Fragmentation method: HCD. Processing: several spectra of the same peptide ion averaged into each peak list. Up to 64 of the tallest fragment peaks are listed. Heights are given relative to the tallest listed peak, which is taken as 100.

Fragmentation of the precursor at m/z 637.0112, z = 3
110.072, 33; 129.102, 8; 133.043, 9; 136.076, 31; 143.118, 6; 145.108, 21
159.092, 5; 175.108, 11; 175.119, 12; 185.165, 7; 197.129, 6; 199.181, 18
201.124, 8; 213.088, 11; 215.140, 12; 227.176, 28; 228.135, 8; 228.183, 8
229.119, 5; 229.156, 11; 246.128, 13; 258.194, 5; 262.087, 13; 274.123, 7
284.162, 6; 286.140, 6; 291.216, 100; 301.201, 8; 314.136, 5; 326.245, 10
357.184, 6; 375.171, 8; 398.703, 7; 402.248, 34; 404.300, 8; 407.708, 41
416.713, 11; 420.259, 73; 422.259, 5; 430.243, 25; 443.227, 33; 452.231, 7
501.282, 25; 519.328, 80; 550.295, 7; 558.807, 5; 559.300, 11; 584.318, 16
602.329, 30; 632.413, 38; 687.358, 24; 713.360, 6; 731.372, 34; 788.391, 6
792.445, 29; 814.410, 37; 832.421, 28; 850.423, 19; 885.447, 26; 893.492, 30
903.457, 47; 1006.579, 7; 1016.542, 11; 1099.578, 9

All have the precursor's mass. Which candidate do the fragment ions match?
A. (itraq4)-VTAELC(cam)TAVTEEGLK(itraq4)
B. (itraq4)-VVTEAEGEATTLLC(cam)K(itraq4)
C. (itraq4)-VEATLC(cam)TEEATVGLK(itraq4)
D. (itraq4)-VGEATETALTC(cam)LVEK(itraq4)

Select D ((itraq4)-VGEATETALTC(cam)LVEK(itraq4)). The number of matched b and y ions is 2 for A, 1 for B, 2 for C and 15 for D.

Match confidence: 0.99
Labelled peaks: y1 = 291.22 | y2 = 420.26 | y3 = 519.33 | y4 = 632.41 | y5 = 792.45 | y6 = 893.49 | y7 = 1006.58 | b2 = 301.20 | b3 = 430.24 | b4 = 501.28 | b5 = 602.33 | b6 = 731.37 | b7 = 832.42 | b8 = 903.46 | b9 = 1016.54 | b5-H2O = 584.32 | b6-H2O = 713.36 | b7-H2O = 814.41 | b8-H2O = 885.45 | b10-H2O = 1099.58 | a3 = 402.25 | int(LT-H2O) = 197.13 | int(VE-CO) = 201.12 | int(LT) = 215.14 | int(VE) = 229.12 | int(C(cam)L-CO) = 246.13 | int(TC(cam)) = 262.09 | int(C(cam)L) = 274.12 | int(LTC(cam)) = 375.17 | imm(C(cam)) = 133.04 | intact tag = 145.11